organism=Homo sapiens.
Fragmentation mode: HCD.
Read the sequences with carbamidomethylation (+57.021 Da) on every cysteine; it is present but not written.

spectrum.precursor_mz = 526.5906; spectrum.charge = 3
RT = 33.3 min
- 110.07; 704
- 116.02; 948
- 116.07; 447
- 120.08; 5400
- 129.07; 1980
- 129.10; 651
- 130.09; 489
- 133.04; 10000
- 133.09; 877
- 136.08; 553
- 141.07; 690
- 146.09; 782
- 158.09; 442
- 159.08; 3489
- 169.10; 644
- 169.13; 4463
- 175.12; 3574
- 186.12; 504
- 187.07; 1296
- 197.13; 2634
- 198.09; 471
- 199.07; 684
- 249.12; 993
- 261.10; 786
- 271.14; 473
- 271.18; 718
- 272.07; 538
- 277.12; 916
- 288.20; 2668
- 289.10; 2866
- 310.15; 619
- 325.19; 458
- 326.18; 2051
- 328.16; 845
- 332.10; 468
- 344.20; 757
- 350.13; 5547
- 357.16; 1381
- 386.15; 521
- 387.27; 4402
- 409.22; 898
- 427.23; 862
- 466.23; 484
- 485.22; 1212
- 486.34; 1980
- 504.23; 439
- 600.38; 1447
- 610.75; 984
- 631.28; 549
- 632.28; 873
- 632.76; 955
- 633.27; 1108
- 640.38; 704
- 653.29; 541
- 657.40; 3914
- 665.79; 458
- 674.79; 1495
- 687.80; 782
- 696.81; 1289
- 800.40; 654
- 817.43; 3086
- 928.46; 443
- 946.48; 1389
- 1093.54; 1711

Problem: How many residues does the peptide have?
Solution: Residue count: 14.

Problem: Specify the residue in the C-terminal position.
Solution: Residue: arginine (R).

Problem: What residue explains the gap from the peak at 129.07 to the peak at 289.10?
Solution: Difference 160.03, in line with cysteine (C) with carbamidomethylation (residue mass 160.03).

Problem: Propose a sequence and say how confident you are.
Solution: GACPVFECGNVVLR
Posterior probability: 99%

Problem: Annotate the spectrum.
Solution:
mz,ion
175.12,y1
288.20,y2
387.27,y3
486.34,y4
600.38,y5
657.40,y6
817.43,y7
409.22,y7^2+
946.48,y8
1093.54,y9
129.07,b2
289.10,b3
386.15,b4
485.22,b5
632.28,b6
158.09,y1-17
271.18,y2-17
640.38,y6-17
800.40,y7-17
928.46,y8-18
261.10,a3
169.13,internal PV-28
197.13,internal PV
249.12,internal FE-28
277.12,internal FE
332.10,internal CGN
344.20,internal PVF
357.16,internal CPV
504.23,internal CPVF
633.27,internal PVFEC
120.08,imm(F)
133.04,imm(C(cam))

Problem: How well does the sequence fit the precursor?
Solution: The m/z should be 526.5903 in theory, so the error is +0.6 ppm.

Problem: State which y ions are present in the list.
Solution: y1, y2, y3, y4, y5, y6, y7, y8 and y9.

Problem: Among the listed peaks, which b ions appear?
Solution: b2, b3, b4, b5 and b6.